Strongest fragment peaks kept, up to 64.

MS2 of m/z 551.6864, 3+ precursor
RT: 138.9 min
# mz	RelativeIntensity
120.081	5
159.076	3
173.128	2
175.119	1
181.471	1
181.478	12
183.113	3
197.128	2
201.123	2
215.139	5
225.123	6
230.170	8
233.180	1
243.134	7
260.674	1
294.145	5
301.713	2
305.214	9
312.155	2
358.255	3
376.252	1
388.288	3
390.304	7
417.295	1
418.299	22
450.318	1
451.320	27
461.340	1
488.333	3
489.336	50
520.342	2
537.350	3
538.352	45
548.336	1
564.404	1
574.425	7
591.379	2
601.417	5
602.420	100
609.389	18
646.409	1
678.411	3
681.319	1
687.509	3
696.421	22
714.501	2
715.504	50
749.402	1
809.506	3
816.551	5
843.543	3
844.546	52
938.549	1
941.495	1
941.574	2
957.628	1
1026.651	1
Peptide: (tmtpro)-IALLELSASK(tmtpro)
Assignment confidence: 99%
Modifications: a TMTpro tag on the N-terminus and a TMTpro tag on K10; Molecular formula: C63[13C]14H135N13[15N]4O21; Theoretical neutral mass: 1652.0370 Da; Precursor error: +0.3 ppm; Share of listed intensity explained: 86%; Observed mass: 1652.037 Da; Residues whose order the peaks leave open: none
Annotation:
- 159.076: internal-SA
- 173.128: internal-LS-CO
- 183.113: internal-LS-H2O
- 201.123: internal-LS
- 215.139: internal-LE-CO
- 225.123: internal-LE-H2O
- 243.134: internal-LE
- 260.674: y2-H2O 2+
- 305.214: intact tag
- 390.304: a1
- 418.299: b1
- 451.320: y1
- 461.340: a2
- 489.336: b2
- 520.342: y2-H2O
- 538.352: y2
- 574.425: a3
- 591.379: y3-H2O
- 602.420: b3
- 609.389: y3
- 678.411: y4-H2O
- 687.509: a4
- 696.421: y4
- 715.504: b4
- 809.506: y5
- 816.551: a5
- 844.546: b5
- 938.549: y6
- 957.628: b6
- 1026.651: b7-H2O

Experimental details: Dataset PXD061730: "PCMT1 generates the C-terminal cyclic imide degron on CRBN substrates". Species in the dataset: Homo sapiens and Mus musculus. Experimental condition: run type: fraction series; material: hippocampus; tmt channels: wild type and Crbn knockout mice (4 each); fraction: 7. Peptides were generated by digestion with trypsin. The instrument in this experiment was Orbitrap Eclipse; ions were fragmented by HCD.